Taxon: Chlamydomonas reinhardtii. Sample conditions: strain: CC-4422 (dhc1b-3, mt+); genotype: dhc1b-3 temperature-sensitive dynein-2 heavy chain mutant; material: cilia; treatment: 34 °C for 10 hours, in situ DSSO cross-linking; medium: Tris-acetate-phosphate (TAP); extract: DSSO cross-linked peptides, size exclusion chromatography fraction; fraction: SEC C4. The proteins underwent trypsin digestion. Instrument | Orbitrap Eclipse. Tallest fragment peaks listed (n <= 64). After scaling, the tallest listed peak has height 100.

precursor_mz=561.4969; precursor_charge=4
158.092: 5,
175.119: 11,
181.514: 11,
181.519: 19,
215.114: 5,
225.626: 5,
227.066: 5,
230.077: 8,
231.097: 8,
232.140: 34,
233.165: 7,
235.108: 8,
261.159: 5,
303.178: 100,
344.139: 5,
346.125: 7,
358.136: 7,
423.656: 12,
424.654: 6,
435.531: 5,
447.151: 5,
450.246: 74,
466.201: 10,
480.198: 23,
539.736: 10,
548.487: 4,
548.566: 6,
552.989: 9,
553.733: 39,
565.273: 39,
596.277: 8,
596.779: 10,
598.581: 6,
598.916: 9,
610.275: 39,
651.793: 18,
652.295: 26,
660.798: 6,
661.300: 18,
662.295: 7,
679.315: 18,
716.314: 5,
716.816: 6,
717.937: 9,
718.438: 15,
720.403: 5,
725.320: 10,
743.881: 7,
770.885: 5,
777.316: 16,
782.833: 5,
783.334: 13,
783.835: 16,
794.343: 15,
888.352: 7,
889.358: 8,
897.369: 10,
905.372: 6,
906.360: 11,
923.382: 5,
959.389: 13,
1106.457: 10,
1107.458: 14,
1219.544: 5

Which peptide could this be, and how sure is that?
KEC(+57.02)HC(+57.02)MLFLTEDNDFAGR
Conf.: secure

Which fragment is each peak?
303.18: y3, 450.25: y4, 553.73: b8^2, 565.27: y5, 610.28: b9^2, 232.14: y2, 652.30: b10-18^2+i, 480.20: b7^2, 661.30: y6-18, 679.32: y6, 651.79: b10-18^2, 777.32: y7-17, 794.34: y7, 1107.46: b8+i, 959.39: b7, 423.66: b6^2, 906.36: y8-17, 175.12: y1, 725.32: b11^2, 897.37: b14^2, 1106.46: b8, 598.92: b14^3+i, 231.10: int(TE), 230.08: int(DN), 662.30: y6-17, 346.13: int(TED), 358.14: b5^2, 233.17: int(LF-28), 905.37: y8-18, 598.58: b14^3, 660.80: b10^2, 716.82: b11-18^2+i, 225.63: y4^2, 215.11: y2-17, 782.83: b12^2, 158.09: y1-17, 923.38: y8, 716.31: b11-18^2, 1219.54: b9, 261.16: int(LF)

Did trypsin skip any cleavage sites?
Missed sites: 1, after K1.

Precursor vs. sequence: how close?
-0.9 ppm, based on a calculated m/z of 561.4974.